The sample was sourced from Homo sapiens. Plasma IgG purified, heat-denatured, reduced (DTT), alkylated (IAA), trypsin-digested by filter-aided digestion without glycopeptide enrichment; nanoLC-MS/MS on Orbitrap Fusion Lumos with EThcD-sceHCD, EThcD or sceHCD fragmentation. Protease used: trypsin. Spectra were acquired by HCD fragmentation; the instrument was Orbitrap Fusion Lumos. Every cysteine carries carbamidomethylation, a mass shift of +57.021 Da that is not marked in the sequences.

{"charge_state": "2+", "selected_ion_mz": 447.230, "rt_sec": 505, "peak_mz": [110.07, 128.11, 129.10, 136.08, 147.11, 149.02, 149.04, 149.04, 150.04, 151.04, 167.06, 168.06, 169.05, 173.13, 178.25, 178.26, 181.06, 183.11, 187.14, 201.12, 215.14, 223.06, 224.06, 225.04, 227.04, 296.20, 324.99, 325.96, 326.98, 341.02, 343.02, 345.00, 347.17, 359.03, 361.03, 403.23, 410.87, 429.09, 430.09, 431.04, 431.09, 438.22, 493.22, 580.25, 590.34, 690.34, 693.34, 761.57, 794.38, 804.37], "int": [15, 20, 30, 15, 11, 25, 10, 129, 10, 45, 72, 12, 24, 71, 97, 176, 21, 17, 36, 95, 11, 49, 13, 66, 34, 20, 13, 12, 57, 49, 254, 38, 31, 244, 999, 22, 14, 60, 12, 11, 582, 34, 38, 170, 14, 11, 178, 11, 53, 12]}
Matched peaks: y4 at 493.22, y5 +S at 580.25, y6 +L at 693.34, y6 2+ at 347.17, y7 +T at 794.38, b2 +VT at 201.12, b2-H2O at 183.11, b3-H2O at 296.20, a2 at 173.13, precursor-H2O 2+ at 438.22
Putative peptide: VTLSCRAS, probability 0.70; VTISCRAS, probability 0.30